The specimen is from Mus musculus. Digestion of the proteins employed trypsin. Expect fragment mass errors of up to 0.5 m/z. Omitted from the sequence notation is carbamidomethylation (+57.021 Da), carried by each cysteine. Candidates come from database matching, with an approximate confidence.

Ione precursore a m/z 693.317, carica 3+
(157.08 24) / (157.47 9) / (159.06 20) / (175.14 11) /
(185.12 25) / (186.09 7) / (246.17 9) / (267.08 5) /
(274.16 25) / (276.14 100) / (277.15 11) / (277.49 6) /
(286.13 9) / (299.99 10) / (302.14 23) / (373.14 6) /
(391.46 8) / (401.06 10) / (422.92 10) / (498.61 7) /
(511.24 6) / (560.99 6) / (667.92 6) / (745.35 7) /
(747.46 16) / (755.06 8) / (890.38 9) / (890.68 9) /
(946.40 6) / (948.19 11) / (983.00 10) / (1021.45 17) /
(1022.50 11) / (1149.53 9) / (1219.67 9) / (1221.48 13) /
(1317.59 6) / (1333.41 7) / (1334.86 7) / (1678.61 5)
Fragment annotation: 157.08 is a2+ or y1-H2O+; 159.06 is immonium W; 175.14 is y1+; 185.12 is b2+; 276.14 is y2+; 277.49 is y4++; 498.61 is y12+++; 511.24 is y8++; 745.35 is b6+; 747.46 is y12++; 890.38 is y14++; 983.00 is y16++; 1021.45 is y8+; 1022.50 is y8+ isotope; 1149.53 is y9+
Assignment: LADWVCLAQHESNYN[Deamidated]TR
Conf.: 0.95
Lower-ranked matches: -